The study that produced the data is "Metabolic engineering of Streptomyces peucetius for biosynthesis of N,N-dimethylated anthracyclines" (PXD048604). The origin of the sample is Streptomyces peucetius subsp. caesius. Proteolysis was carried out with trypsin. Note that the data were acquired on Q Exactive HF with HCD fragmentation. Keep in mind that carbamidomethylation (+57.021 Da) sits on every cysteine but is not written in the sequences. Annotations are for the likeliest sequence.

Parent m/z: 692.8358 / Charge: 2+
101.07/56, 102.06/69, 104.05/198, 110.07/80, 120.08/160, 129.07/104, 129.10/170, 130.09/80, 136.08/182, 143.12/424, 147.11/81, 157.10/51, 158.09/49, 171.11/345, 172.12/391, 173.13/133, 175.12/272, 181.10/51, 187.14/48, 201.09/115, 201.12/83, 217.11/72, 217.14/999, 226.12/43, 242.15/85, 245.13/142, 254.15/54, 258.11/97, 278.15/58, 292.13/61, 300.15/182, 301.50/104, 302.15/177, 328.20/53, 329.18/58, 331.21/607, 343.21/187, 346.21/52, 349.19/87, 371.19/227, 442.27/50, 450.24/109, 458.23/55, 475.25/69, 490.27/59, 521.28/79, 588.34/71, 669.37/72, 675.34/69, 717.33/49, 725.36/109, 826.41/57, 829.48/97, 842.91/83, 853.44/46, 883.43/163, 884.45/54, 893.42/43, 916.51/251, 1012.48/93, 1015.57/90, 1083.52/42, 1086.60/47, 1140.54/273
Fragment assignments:
102.06	Imm-E
104.05	Imm-M
120.08	Imm-F
129.10	y1-H2O
130.09	y1-NH3
147.11	y1
217.14	a2
242.15	IGA internal
245.13	b2
258.11	GAE internal
278.15	y2
302.15	b3
349.19	y3
450.24	y4
521.28	y5
717.33	b8
725.36	y7
826.41	y8
883.43	y9
1012.48	y10
1083.52	y11
1140.54	y12
First choice: MIGAEGTGFATAMK
Probability correct: 99%
Could also be: -
Modified residues: none
Formula: C59H97N15O19S2
Error: +3.2 ppm
Share of listed intensity explained: 39%
Backbone bonds with an ion: 12 of 13
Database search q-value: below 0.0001
Source protein: Acyl-CoA dehydrogenase (OGH68_13950, A0ABY6I660)
Position in protein: 230-243
Taxon: Streptomyces peucetius
Precursor neutral mass: 1383.657 Da
Probably mixed in: AVEAVSGALLEQAK (2+), giving b2 171.11, b3 300.15, y3 346.21, b4 371.19, y4 475.25, y5 588.34, y8 829.48, y9 916.51, y10 1015.57